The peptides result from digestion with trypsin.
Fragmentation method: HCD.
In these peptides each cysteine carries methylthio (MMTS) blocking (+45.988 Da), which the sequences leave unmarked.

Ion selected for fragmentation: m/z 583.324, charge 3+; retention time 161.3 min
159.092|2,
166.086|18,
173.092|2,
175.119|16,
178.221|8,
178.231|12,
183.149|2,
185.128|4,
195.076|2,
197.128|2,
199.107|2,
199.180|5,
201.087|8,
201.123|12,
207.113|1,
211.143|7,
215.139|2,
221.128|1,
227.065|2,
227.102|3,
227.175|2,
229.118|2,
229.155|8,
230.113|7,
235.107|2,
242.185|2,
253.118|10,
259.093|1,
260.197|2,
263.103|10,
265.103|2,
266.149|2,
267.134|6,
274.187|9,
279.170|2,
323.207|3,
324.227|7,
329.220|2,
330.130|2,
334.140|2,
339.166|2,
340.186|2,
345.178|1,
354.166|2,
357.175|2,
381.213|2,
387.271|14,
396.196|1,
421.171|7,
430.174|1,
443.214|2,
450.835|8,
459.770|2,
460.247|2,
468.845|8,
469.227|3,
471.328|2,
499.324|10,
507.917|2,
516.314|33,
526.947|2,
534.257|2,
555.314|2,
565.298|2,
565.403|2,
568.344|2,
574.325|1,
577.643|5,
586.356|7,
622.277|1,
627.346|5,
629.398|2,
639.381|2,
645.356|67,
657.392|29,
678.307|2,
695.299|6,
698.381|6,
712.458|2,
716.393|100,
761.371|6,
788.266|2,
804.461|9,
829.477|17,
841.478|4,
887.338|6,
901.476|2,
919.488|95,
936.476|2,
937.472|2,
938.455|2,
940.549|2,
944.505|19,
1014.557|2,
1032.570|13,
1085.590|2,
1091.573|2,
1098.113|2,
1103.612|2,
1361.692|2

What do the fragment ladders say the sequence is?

The precursor's neutral mass is 1746.950 Da, given m/z 583.324 and charge 3+.

Here is the y series, read from the C-terminus and starting from water plus a proton (19.018):
y1 175.119: +156.101 = R
y2 274.187: +99.068 = V
y3 387.271: +113.084 = L/I
y4 516.314: +129.043 = E
y5 645.356: +129.042 = E
y6 716.393: +71.037 = A
y7 829.477: +113.084 = L/I
y8 944.505: +115.028 = D
y9 1091.573: +147.068 = F
How far from the last y ion to MH+? 656.38 = a stretch of undetermined residues

Beginning at a proton (1.007), read the b ions from the N-terminus:
b2 242.185: +241.178 = perhaps K + L/I (order unknown)
b3 329.220: +87.035 = S
b5 499.324: +170.104 = perhaps A + V, or G + L/I (order unknown)
b6 586.356: +87.032 = S
b7 657.392: +71.036 = A
b8 804.461: +147.069 = F
b9 919.488: +115.027 = D
b10 1032.570: +113.082 = L/I
b11 1103.612: +71.042 = A
b13 1361.692: +258.080 = tentatively E + E
Remainder from the last b ion to MH+ minus water: 368.25 = a stretch of undetermined residues

Result: <241.178>S<170.104>SAFDLAEELVR, incomplete where a mass is shown. L stands for leucine or isoleucine, which have the same mass.

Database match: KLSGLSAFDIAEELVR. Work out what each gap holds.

241.178 Da is KL, whose residues add up to 241.179.
170.104 Da is GL, whose residues add up to 170.106.
The peptide's calculated mass is 1746.952 Da.

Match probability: 99%
Peak assignments:
173.092  internal-AE-28
175.119  y1
185.128  internal-IA
201.087  internal-AE
201.123  internal-LS
229.118  internal-DI
235.107  internal-FD-28
242.185  b2
259.093  internal-EE
263.103  internal-FD
274.187  y2
329.220  b3
330.130  internal-AEE
334.140  internal-AFD
345.178  internal-SGLS
387.271  y3
421.171  internal-SAFD
443.214  internal-IAEE
460.247  b9^2+
471.328  a5
499.324  b5
516.314  y4
568.344  b6-18
577.643  precursor-17^3+
586.356  b6
627.346  y5-18
629.398  a7
639.381  b7-18
645.356  y5
657.392  b7
698.381  y6-18
716.393  y6
804.461  b8
829.477  y7
901.476  b9-18
919.488  b9
944.505  y8
1014.557  b10-18
1032.570  b10
1085.590  b11-18
1091.573  y9
1103.612  b11
1361.692  b13